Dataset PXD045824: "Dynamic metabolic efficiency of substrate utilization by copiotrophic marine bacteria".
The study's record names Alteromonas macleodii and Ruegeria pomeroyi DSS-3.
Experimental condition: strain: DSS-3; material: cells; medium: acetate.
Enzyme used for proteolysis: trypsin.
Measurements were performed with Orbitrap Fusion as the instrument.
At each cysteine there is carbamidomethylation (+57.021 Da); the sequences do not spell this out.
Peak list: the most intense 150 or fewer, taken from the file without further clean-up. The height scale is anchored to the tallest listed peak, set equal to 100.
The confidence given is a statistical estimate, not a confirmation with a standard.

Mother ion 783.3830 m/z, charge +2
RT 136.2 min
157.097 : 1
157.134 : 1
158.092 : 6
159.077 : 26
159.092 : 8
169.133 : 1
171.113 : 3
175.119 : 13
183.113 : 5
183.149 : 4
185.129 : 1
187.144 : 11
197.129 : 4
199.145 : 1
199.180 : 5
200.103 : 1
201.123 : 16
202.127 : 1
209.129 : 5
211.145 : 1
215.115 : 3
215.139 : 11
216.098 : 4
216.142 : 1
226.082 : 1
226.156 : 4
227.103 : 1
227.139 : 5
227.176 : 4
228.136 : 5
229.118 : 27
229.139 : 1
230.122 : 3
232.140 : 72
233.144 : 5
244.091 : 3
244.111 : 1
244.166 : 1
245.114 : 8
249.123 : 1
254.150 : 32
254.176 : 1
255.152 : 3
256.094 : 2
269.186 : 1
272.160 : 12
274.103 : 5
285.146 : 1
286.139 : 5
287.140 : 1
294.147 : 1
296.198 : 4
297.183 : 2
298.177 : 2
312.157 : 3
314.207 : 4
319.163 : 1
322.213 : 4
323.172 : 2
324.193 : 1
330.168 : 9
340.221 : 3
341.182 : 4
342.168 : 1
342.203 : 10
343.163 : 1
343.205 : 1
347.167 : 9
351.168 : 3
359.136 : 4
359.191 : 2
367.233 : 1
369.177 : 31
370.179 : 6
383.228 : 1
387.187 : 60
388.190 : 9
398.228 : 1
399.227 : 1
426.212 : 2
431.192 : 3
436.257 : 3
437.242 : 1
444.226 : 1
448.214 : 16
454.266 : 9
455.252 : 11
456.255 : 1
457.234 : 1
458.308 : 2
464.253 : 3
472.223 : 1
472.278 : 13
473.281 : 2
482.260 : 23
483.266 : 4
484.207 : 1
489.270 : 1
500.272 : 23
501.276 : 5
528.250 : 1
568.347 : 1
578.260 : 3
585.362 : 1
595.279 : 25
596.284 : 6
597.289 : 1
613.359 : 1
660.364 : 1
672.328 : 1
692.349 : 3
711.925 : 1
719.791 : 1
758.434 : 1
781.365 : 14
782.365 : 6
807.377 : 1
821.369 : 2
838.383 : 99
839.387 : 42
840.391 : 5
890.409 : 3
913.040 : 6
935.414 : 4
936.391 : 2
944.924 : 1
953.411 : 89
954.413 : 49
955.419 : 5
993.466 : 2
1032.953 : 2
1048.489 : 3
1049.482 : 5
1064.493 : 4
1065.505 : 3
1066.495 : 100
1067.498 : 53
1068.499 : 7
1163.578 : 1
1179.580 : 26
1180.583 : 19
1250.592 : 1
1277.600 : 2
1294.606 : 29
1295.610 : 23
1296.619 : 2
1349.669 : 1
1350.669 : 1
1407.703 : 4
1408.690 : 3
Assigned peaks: y1 +R at 175.119 | y2 +G at 232.140 | y3 +D at 347.167 | y4 +T at 448.214 | y5 +F at 595.279 | y6 +W at 781.365 | y7 +G at 838.383 | y8 +D at 953.411 | y9 +L at 1066.495 | y10 +I at 1179.580 | y11 +D at 1294.606 | b2 +GT at 159.077 | b3 +L at 272.160 | b4 +D at 387.187 | b5 +I at 500.272 | b6 +L at 613.359 | y1-NH3 at 158.092 | y2-NH3 at 215.115 | y4-NH3 at 431.192 | y5-NH3 at 578.260 | y8-NH3 at 936.391 | y9-H2O at 1048.489 | b3-H2O at 254.150 | b4-H2O at 369.177 | b5-H2O at 482.260 | a3 at 244.166 | a4 at 359.191 | a5 at 472.278 | a6 at 585.362 | internal TL-CO at 187.144 | internal TL-H2O at 197.129 | internal IL-CO at 199.180 | internal LD-CO at 201.123 | internal TL at 215.139 | internal IL at 227.176 | internal LD at 229.118 | internal FT at 249.123 | internal TDG-H2O at 256.094 | internal TDG at 274.103 | internal LDG at 286.139 | internal TLD-H2O at 312.157 | internal TLD at 330.168 | internal LDI at 342.203 | internal DGW at 359.136 | internal ILDG at 399.227 | imm. W at 159.092 | internal LD-CO 13C at 202.127 | internal TL 13C at 216.142 | internal LD 13C at 230.122 | y2 13C at 233.144 | b3-H2O 13C at 255.152 | internal LDG 13C at 287.140 | internal LDI 13C at 343.205 | b4-H2O 13C at 370.179 | b4 13C at 388.190 | a5 13C at 473.281 | b5-H2O 13C at 483.266 | b5 13C at 501.276 | y5 13C at 596.284 | y5 13C2 at 597.289 | y6 13C at 782.365 | y7 13C at 839.387 | y7 13C2 at 840.391 | y8 13C at 954.413 | y8 13C2 at 955.419 | y9 13C at 1067.498 | y9 13C2 at 1068.499 | y10 13C at 1180.583 | y11 13C at 1295.610 | y11 13C2 at 1296.619
Top hit: GTLDILDGWFTDGR
Posterior probability: 99%
Modified residues: none; Elemental formula: C70H104N18O23; Calculated monoisotopic mass: 1564.7522 Da; Bonds covered: 12 of 13; From protein: GMP synthase [glutamine-hydrolyzing] (guaA, Q5LRL6); Observed mass: 1564.751 Da; Residues the ladder does not order: G1-T2